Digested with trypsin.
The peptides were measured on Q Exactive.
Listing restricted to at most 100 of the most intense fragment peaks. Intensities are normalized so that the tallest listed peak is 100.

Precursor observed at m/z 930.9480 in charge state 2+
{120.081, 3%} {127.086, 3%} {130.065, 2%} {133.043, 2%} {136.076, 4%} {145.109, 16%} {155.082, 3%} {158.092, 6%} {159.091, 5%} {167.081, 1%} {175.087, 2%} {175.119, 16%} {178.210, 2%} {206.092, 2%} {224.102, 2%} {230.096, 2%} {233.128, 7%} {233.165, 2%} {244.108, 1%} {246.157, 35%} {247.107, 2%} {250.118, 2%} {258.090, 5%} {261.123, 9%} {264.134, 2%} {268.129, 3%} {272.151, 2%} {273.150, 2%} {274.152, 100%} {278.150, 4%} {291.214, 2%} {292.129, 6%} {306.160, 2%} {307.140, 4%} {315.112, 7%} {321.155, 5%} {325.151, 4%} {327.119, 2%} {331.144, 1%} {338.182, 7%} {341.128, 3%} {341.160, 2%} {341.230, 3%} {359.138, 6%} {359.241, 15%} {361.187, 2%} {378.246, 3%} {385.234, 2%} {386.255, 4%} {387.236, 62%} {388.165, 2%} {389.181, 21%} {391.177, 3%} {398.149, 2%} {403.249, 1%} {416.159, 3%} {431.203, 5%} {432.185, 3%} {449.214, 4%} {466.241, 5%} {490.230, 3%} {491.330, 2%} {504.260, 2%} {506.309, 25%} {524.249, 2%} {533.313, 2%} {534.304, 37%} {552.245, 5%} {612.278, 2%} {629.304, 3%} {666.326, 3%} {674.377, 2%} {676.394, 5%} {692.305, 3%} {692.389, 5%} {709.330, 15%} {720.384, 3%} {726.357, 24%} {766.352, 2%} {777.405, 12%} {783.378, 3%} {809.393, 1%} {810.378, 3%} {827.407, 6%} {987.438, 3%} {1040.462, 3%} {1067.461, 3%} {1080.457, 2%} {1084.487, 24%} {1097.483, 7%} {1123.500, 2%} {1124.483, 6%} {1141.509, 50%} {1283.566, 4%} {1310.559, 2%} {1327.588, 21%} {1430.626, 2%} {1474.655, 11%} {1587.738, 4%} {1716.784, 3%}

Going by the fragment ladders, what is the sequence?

Since the precursor at m/z 930.9480 has charge 2+, its neutral mass is 1859.881 Da.

Reading from the C-terminal end, the y series starts at water plus a proton (19.018):
y1 175.119: +156.101 = R
y2 338.182: +163.063 = Y
y3 466.241: +128.059 = Q
y4 629.304: +163.063 = Y
y5 726.357: +97.053 = P
y6 827.407: +101.050 = T
y7 987.438: +160.031 = C(+57.02)
y8 1084.487: +97.049 = P
y9 1141.509: +57.022 = G
y10 1327.588: +186.079 = W
y11 1474.655: +147.067 = F
y12 1587.738: +113.083 = L/I
MH+ - last y ion: 273.15 = E with the terminal +144.10

b ladder, read from the N-terminal end, beginning with a proton (1.007):
b1 274.152: +273.145 = E with the terminal +144.10
b2 387.236: +113.084 = L/I
b3 534.304: +147.068 = F
b4 720.384: +186.080 = W
b5 777.405: +57.021 = G

The match is the peptide (itraq4)-EIFWGPC(cam)TPYQYR. Its calculated mass is 1859.879 Da. The masses do not tell L from I, so that choice is not read from the ladders.

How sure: confident
Explained peaks:
b1: 274.152
b2: 387.236
y9: 1141.509
b3: 534.304
a1: 246.157
a3: 506.309
y8: 1084.487
y5: 726.357
internal-PYQ: 389.181
y10: 1327.588
y1: 175.119
tag ion: 145.109
y5-NH3: 709.330
a2: 359.241
b5: 777.405
y11: 1474.655
internal-PY: 261.123
internal-GPC(cam): 315.112
internal-PY-CO: 233.128
y2: 338.182
y9-NH3: 1124.483
y6: 827.407
internal-YQ: 292.129
internal-PC(cam)T: 359.138
y1-NH3: 158.092
internal-PC(cam): 258.090
internal-PYQY: 552.245
a4: 692.389
imm(W): 159.091
y3: 466.241
y2-NH3: 321.155
imm(Y): 136.076
y12: 1587.738
y3-NH3: 449.214
internal-GPC(cam)T: 416.159
b4: 720.384
internal-GP-CO: 127.086
y6-NH3: 810.378
imm(F): 120.081
internal-FWG: 391.177
y4: 629.304
y8-NH3: 1067.461
y7: 987.438
internal-PC(cam)T-H2O: 341.128
internal-GP: 155.082
internal-TPYQ: 490.230
internal-PC(cam)-CO: 230.096
y4-NH3: 612.278
internal-YQ-CO: 264.134
imm(C(cam)): 133.043
y9-H2O: 1123.500
y10-NH3: 1310.559
internal-IFWG: 504.260
internal-WGP: 341.160
internal-WG: 244.108
y6-H2O: 809.393